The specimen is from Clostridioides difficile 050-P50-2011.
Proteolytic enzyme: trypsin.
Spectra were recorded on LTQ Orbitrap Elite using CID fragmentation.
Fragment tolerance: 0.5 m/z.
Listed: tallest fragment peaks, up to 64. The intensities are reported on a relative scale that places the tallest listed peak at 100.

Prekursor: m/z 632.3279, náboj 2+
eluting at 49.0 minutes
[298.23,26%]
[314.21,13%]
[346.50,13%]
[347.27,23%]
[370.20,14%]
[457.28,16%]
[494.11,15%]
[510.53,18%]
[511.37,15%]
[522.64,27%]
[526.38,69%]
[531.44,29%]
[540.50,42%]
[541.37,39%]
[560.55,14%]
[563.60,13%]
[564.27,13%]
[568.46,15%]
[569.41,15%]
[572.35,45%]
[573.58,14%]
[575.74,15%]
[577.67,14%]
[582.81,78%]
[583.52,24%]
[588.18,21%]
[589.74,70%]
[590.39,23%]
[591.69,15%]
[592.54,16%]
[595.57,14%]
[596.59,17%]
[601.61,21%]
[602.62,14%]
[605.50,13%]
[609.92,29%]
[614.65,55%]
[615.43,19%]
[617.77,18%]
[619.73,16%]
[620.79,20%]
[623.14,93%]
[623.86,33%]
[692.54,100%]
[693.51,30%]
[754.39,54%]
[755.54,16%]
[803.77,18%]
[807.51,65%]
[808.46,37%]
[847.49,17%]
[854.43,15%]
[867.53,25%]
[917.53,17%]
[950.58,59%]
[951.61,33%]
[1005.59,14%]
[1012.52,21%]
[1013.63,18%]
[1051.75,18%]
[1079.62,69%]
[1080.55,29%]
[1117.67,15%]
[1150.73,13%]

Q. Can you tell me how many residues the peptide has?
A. The peptide is 11 residues long.

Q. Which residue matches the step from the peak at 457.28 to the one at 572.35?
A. Here the gap is 115.07, a match for aspartate (D) with its residue mass of 115.03.

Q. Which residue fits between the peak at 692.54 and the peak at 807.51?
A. The gap comes to 114.97. The residue that fits is aspartate (D), residue mass 115.03.

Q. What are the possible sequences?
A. LAEE[+14.0157]DPTFTVK (probable, 90%)

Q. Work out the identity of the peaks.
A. y(5)^2+ at 298.23; b(3) at 314.21; y(3) at 347.27; b(4) at 457.28; y(9)^2+ at 540.50; b(5) at 572.35; y(5) at 595.57; parent-18^2+ at 623.14; y(6) at 692.54; y(6) iso1 at 693.51; y(7) at 807.51; y(7) iso1 at 808.46; b(8) at 917.53; y(8) at 950.58; y(8) iso1 at 951.61; y(9) at 1079.62; y(9) iso1 at 1080.55; b(10) at 1117.67; y(10) at 1150.73

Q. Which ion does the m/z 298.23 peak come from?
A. m/z: 298.23 | Ion: y(5)^2+ | Description: the last 5 residues (TFTVK), charge 2+

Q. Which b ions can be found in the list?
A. b3, b4, b5, b8 and b10.

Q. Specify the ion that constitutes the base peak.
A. m/z 692.54 is due to y(6), that is, the last 6 residues (PTFTVK), charge 1+.

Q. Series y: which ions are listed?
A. y3, y5, y6, y7, y8, y9 and y10.